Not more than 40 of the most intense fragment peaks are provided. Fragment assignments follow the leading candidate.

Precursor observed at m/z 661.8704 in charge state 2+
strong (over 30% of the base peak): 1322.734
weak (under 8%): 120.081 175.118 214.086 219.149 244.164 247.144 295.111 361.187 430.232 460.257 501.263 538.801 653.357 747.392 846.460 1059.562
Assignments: 175.118 is y1 | 538.801 is y9²⁺ | 247.144 is b2 | 361.187 is b3 | 460.257 is b4 | 747.392 is y6-NH3 | 846.460 is y7-NH3 | 1059.562 is y9-NH3 | 219.149 is a2 | 653.357 is p-NH3²⁺ | 1322.734 is p | 120.081 is imm. F
Ranking: {"FVNVVQTFGRR": "90%"}
Calculated mass: 1321.7255 Da; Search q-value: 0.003; Measured neutral mass: 1321.726 Da

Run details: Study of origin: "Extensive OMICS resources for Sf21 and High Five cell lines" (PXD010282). Species listed for the study: Spodoptera frugiperda and Trichoplusia ni. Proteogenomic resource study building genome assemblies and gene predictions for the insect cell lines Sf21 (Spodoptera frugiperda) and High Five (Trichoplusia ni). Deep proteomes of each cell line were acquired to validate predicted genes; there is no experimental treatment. Sample details: strain: High Five; material: cells; extract: tryptic peptides, high pH reversed-phase prefractionated; method: MaxQuant Andromeda peak list, HCD FTMS. Proteolytic enzyme: trypsin. These are deconvoluted peaks, so an ion of higher charge, the precursor included, can appear at its 1+ m/z.